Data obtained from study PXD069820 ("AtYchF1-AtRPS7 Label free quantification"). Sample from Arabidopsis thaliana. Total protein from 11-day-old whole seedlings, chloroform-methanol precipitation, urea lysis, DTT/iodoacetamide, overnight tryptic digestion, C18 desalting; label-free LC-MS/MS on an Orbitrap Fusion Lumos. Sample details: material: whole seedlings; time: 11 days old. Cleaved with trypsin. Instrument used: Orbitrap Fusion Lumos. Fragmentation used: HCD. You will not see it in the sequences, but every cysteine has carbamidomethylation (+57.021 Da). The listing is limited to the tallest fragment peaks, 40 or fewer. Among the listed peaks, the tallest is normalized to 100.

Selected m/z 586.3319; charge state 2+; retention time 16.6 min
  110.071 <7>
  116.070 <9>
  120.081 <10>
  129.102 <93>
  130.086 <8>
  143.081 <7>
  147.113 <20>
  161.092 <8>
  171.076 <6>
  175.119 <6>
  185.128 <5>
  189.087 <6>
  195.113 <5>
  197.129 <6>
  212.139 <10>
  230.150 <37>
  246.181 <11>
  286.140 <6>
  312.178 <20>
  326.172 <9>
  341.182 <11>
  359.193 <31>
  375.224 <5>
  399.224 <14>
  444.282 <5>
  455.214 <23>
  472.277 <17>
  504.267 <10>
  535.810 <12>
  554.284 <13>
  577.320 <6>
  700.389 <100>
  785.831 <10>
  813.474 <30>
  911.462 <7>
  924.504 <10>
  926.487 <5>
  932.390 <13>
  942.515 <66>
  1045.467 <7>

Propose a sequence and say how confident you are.
TKEIPVEEVK [firm]

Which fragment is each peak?
129.102 y1-18 | 130.086 y1-17 | 147.113 y1 | 197.129 int PV | 212.139 b2-18 | 230.150 b2 | 246.181 y2 | 326.172 int PVE | 341.182 b3-18 | 359.193 b3 | 375.224 y3 | 399.224 b7^2 | 444.282 a4 | 455.214 int PVEE | 472.277 b4 | 504.267 y4 | 535.810 y9^2 | 554.284 int PVEEV | 700.389 y6 | 813.474 y7 | 924.504 y8-18 | 926.487 b8 | 942.515 y8